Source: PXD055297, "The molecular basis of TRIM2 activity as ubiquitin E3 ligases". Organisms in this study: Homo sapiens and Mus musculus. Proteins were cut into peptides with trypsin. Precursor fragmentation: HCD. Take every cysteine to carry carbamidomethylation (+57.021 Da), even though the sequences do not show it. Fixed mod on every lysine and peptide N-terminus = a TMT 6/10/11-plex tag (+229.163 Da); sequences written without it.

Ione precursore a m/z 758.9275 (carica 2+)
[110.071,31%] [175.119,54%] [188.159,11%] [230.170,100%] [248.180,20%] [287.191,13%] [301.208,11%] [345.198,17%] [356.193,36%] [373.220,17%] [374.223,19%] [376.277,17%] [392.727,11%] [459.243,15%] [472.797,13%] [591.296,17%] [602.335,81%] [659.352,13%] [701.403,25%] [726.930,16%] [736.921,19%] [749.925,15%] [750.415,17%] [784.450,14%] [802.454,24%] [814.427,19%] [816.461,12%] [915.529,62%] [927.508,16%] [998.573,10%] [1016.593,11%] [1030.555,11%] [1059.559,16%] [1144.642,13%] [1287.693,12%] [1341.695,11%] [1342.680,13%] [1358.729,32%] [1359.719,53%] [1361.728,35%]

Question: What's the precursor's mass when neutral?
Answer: Taking the proton mass 1.00728 off the m/z and then multiplying by 2 gives 1515.840 Da.

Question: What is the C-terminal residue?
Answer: Arginine, symbol R.

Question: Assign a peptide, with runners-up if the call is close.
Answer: GSLDVTLTQPTR
Probability correct: 0.99

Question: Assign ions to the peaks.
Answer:
- y1, 175.119
- intact tag, 230.170
- b1, 287.191
- y3-NH3, 356.193
- y3, 373.220
- b2, 374.223
- b4, 602.335
- b5, 701.403
- precursor-H2O^2, 749.925
- precursor-NH3^2, 750.415
- b6-H2O, 784.450
- b6, 802.454
- y7, 816.461
- b7, 915.529
- b8-H2O, 998.573
- b8, 1016.593
- y9, 1030.555
- b9, 1144.642

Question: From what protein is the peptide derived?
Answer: Pleckstrin homology domain-containing family H member 3 (Plekhh3, Q8VCE9, Mus musculus), residues 55 to 66.

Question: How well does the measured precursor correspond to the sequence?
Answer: Referenced to the computed m/z of 758.9303, the error is -3.6 ppm.

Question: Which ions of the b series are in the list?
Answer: b1, b2, b4, b5, b6, b7, b8 and b9.